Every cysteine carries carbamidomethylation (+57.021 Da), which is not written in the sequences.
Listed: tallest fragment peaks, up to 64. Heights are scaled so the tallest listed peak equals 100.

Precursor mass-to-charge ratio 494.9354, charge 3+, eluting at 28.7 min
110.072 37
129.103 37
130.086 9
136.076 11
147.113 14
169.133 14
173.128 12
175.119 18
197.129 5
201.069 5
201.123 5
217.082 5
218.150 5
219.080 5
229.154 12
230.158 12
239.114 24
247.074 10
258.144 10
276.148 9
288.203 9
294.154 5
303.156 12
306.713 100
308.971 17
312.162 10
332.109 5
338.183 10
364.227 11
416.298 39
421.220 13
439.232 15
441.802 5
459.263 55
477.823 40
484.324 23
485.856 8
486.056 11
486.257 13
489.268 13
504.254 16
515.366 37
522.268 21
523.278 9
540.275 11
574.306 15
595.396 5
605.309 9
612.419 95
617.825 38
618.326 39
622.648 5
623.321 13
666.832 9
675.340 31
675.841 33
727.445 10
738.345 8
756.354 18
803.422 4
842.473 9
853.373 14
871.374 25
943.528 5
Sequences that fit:
1. HTVTTTDDPVIRK (0.99)
Mass error: +0.4 ppm; Cleavages seen: 10 of 12; Protein match: Eukaryotic translation initiation factor 3 subunit D (EIF3D, O15371); Protein positions: 225-237; Neutral mass: 1481.784 Da
Peak identities: 110.072: immonium H | 129.103: y1-H2O | 130.086: y1-NH3 | 147.113: y1 | 169.133: internal PV-CO | 173.128: internal TV-CO | 197.129: internal PV | 201.123: internal TV | 217.082: internal TD | 239.114: b2 | 306.713: y5++ | 312.162: b6-H2O++ | 332.109: internal TDD | 338.183: b3 | 364.227: y6++ | 416.298: y3 | 421.220: b4-H2O | 439.232: b4 | 515.366: y4 | 522.268: b5-H2O | 540.275: b5 | 595.396: y5-NH3 | 612.419: y5 | 623.321: b6-H2O | 727.445: y6 | 738.345: b7-H2O | 756.354: b7 | 842.473: y7 | 853.373: b8-H2O | 871.374: b8 | 943.528: y8

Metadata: Organism(s): Homo sapiens. The fragments were produced by HCD.